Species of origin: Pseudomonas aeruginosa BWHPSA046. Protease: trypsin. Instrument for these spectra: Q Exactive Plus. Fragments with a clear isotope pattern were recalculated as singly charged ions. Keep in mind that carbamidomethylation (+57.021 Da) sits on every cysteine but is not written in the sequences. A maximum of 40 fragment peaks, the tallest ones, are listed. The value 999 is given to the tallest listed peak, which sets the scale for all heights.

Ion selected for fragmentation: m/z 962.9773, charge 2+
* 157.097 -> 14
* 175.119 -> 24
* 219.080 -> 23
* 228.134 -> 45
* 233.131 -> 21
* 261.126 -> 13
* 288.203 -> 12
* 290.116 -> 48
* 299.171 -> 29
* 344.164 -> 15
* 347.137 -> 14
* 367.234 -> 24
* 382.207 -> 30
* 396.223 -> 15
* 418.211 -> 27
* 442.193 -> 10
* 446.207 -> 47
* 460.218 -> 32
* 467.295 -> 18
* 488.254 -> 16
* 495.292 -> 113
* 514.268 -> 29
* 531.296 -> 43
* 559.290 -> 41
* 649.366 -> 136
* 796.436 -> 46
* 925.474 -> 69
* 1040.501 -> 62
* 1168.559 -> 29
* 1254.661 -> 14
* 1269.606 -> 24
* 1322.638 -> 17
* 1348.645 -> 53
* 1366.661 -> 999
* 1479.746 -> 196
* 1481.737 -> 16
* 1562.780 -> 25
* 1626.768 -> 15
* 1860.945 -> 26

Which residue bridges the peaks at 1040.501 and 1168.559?
The two peaks differ by 128.058; this matches glutamine (Q), residue mass 128.059.

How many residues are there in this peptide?
Length: 17 residues.

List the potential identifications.
GVAAM(+15.99)LPTQDEFPYTIR
Posterior probability: 99%
Alternative assignments: none in contention

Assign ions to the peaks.
y1 175.119
y2 288.203
y5 649.366
y6 796.436
y7 925.474
y8 1040.501
y9 1168.559
y10 1269.606
y11 1366.661
y12 1479.746
y13 1626.768
b2 157.097
b3 228.134
b4 299.171
b5 446.207
b6 559.290
y11-H2O 1348.645
y13-CH4SO 1562.780
b5-CH4SO 382.207
b6-CH4SO 495.292
a5 418.211
a6 531.296
int(AM(+15.99)) 219.080
int(M(+15.99)L-CO) 233.131
int(M(+15.99)L) 261.126
int(AAM(+15.99)) 290.116
int(PTQD) 442.193

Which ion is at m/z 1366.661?
That's y11 at m/z 1366.661, in other words the last 11 residues (PTQDEFPYTIR), charge 1+.

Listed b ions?
b2, b3, b4, b5 and b6.